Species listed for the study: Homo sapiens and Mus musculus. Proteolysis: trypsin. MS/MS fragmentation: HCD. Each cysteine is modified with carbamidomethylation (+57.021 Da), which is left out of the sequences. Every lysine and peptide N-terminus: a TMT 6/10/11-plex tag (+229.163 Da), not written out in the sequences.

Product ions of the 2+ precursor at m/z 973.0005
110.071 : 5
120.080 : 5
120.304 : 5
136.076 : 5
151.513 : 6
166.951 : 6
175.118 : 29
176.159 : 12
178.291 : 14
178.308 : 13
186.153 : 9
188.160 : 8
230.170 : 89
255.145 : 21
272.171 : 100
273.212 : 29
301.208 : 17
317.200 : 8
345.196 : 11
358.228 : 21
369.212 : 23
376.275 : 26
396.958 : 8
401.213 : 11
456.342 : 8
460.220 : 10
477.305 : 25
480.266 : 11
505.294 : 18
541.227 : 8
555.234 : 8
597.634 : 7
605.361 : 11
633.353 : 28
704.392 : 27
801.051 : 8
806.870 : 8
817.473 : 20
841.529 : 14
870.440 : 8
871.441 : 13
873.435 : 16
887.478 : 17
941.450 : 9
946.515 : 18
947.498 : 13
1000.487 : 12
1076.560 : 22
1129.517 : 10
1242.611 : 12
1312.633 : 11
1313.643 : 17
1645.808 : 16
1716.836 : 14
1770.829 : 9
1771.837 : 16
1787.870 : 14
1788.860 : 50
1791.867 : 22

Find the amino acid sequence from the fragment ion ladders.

In neutral form, the 2+ precursor at m/z 973.0005 has a mass of 1943.986 Da.

y ladder as read from the C-terminus, with water plus a proton (19.018) as the base:
y1 175.118: +156.100 = R
y2 272.171: +97.053 = P
y3 401.213: +129.042 = E
y 870.440: +469.227 = a gap of unknown composition
y 1312.633: +442.193 = a gap of unknown composition
Delta (MH+ - last y): 632.36 = a gap of unknown composition

b ladder (N-terminus first), start = proton (1.007):
b1 301.208: +300.201 = A with the terminal +229.16
b2 358.228: +57.020 = G
b3 505.294: +147.066 = F
b4 633.353: +128.059 = Q
b5 704.392: +71.039 = A
b6 817.473: +113.081 = L/I
b7 946.515: +129.042 = E

From b 946.515, y 870.440 and the neutral mass: 129.05 = E

The steps fix AGFQALEE<469.227>EPR, where a mass stands for residues that they leave open. L stands for leucine or isoleucine, which have the same mass.

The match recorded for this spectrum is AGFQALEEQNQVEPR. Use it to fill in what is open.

469.227: QNQV, 469.228 by calculation
Whole peptide: calculated 1943.990 Da, measured 1943.986.

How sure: 0.99
Peaks accounted for:
mz,ion
120.080,immonium F
175.118,y1
230.170,intact tag
255.145,y2-NH3
272.171,y2
273.212,a1
301.208,b1
358.228,b2
401.213,y3
477.305,a3
505.294,b3
605.361,a4
633.353,b4
704.392,b5
817.473,b6
870.440,y7
946.515,b7
1312.633,y11
1313.643,y11 13C